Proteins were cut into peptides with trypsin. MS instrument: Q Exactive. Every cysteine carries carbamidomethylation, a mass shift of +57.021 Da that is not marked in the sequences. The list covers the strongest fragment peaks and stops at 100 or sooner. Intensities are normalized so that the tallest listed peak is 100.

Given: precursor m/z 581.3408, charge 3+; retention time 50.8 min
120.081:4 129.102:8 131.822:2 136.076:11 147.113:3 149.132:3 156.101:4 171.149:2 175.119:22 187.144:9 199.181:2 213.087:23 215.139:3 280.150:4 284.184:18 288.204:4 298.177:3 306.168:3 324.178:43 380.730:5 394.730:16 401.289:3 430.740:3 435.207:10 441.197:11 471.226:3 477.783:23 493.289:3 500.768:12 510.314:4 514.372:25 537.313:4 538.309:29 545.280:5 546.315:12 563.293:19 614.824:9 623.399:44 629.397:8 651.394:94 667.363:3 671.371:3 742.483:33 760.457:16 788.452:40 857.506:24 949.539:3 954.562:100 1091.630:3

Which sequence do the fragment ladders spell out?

Precursor m/z 581.3408, charge 3+, neutral mass 1741.001 Da.

y fragments, read from the C-terminus, starting with one water and one proton (19.018):
y1 175.119: +156.101 = R
y2 288.204: +113.085 = L/I
y3 401.289: +113.085 = L/I
y4 514.372: +113.083 = L/I
y5 629.397: +115.025 = D
y6 742.483: +113.086 = L/I
y7 857.506: +115.023 = D
y8 954.562: +97.056 = P
y9 1091.630: +137.068 = H
What is left from the last y ion to MH+: 650.38 = a gap of unknown composition

b ladder as read from the N-terminus, with a proton (1.007) as the base:
b? 538.309: +537.302 = a gap of unknown composition
b? 651.394: +113.085 = L/I
b? 788.452: +137.058 = H

The steps fix (537.302 Da)LHPDLDLLLR, where a mass stands for residues that they leave open. Each L may be isoleucine.

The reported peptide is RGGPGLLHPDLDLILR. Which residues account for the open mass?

537.302 = RGGPGL (calculated 537.302)
Calculated mass 1741.000 Da; observed 1741.001 Da.

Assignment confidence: 99%
Assignments:
175.119: y1
288.204: y2
401.289: y3
514.372: y4
629.397: y5
742.483: y6
857.506: y7
954.562: y8
477.783: y8^2+
1091.630: y9
546.315: y9^2+
538.309: b6
651.394: b7
788.452: b8
394.730: b8^2+
500.768: b10^2+
614.824: b12^2+
671.371: b13^2+
537.313: y9-H2O^2+
510.314: a6
623.399: a7
760.457: a8
213.087: internal-PD
441.197: internal-PDLD
667.363: internal-PDLDLI